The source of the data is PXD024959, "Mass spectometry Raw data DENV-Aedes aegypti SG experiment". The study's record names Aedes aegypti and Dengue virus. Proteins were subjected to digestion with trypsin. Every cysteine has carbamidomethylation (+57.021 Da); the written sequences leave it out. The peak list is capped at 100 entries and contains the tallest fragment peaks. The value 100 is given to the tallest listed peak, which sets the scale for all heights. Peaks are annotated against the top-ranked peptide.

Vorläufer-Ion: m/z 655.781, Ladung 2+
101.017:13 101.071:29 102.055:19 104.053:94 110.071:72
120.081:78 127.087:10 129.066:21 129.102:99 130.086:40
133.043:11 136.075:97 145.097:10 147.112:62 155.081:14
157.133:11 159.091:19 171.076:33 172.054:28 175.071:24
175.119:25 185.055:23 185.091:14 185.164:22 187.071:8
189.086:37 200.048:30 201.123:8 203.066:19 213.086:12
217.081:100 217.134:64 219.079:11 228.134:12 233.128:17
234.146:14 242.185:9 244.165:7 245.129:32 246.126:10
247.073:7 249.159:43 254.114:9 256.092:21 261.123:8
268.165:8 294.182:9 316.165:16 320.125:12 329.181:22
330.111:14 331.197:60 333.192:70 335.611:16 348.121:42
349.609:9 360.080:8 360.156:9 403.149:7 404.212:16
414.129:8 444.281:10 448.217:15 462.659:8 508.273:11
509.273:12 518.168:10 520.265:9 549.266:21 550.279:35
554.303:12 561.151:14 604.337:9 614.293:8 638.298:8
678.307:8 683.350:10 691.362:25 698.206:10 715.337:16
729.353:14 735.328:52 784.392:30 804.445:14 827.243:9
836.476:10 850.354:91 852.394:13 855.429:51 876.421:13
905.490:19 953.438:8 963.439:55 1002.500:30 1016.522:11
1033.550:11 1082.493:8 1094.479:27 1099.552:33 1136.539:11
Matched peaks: y1 147.112 | y2 333.192 | y3 448.217 | y4 549.266 | y5 678.307 | y6 735.328 | y7 850.354 | y8 963.439 | y9 1094.479 | b2 217.081 | b3 348.121 | y1-H2O 129.102 | y1-NH3 130.086 | y2-NH3 316.165 | b3-H2O 330.111 | a2 189.086 | a3 320.125 | int DML 360.156 | E immonium 102.055 | M immonium 104.053 | W immonium 159.091
Peptide matches:
  TDMLDGETDWK [99%]
Modifications: none | Molecular formula: C55H83N13O22S | Monoisotopic mass: 1309.5496 Da | Cleavages seen: 9 of 10 | Neutral mass: 1309.547 Da | Order not shown by the fragments: T1-D2